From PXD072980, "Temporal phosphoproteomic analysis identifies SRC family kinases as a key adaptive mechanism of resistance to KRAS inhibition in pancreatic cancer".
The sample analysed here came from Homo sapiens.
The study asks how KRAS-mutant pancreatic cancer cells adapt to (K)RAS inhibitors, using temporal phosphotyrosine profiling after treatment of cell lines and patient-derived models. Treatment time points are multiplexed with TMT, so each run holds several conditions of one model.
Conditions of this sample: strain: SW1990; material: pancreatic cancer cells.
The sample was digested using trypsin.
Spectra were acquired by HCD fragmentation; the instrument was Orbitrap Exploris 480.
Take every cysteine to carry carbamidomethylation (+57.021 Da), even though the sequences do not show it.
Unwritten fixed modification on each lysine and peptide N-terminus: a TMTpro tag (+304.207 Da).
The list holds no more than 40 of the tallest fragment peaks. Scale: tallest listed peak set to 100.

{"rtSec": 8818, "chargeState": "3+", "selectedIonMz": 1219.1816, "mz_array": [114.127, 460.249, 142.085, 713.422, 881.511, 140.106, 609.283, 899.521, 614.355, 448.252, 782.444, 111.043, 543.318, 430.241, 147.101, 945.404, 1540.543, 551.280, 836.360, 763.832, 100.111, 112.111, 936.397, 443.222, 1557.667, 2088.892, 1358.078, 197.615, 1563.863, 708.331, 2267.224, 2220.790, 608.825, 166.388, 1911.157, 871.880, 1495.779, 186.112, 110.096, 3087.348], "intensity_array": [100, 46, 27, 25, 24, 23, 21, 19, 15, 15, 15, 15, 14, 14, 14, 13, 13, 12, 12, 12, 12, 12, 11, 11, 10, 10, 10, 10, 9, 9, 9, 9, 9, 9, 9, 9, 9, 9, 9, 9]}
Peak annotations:
460.249: y(4)
708.331: y(6) +TM[Oxidation]
1540.543: y(12)
543.318: b(2) +TH
614.355: b(3) +A
713.422: b(4) +V
899.521: b(6) +SV
608.825: b(9)(2+) +SET
945.404: b(14)(2+)
443.222: y(4)-17
782.444: b(5)-18
881.511: b(6)-18
836.360: b(12)-18(2+)
871.880: b(13)-18(2+)
936.397: b(14)-18(2+)
Peptide candidates: {"THAVSVSETDDY[Phospho]AEIIDEEDTY[Phospho]TM[Oxidation]PSTR": "50%", "THAVSVSET[Phospho]DDY[Phospho]AEIIDEEDTYTM[Oxidation]PSTR": "10%", "THAVSVS[Phospho]ETDDY[Phospho]AEIIDEEDTYTM[Oxidation]PSTR": "10%", "THAVSVSET[Phospho]DDYAEIIDEEDTY[Phospho]TM[Oxidation]PSTR": "5%"}